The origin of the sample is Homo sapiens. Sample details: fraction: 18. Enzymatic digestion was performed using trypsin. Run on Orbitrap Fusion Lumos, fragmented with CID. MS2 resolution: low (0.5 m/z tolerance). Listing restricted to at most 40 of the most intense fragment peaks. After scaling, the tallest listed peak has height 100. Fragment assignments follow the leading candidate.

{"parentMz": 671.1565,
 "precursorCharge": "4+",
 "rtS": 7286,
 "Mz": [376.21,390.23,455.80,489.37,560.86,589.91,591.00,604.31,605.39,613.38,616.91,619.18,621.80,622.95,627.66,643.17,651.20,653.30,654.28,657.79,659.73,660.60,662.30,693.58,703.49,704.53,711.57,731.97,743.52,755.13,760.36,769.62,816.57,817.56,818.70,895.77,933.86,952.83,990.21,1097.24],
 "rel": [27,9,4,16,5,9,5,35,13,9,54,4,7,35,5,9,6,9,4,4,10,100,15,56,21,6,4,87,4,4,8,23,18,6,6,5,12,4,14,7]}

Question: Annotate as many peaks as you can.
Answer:
y(1) +K(tmt) 376.21
y(2) +I 489.37
y(3) +D 604.31
y(4) +V 703.49
y(5) +L 816.57
y(10)++ 659.73
y(12)++ +DK(tmt) 895.77
b(5)++ 390.23
b(12)+++ 589.91
b(13)++ +V 933.86
b(13)+++ 622.95
b(14)++ +L 990.21
b(14)+++ 660.60
b(15)+++ +V 693.58
b(16)++ +D 1097.24
b(16)+++ 731.97
b(17)+++ +I 769.62
y(3) isotope 605.39
y(4) isotope 704.53
y(5) isotope 817.56

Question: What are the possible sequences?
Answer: (tmt)-VAIEHLDK(tmt)ISDSVLVDIK(tmt)
Confidence in the match: 99%

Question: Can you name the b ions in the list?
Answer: b5, b12, b13, b14, b15, b16 and b17.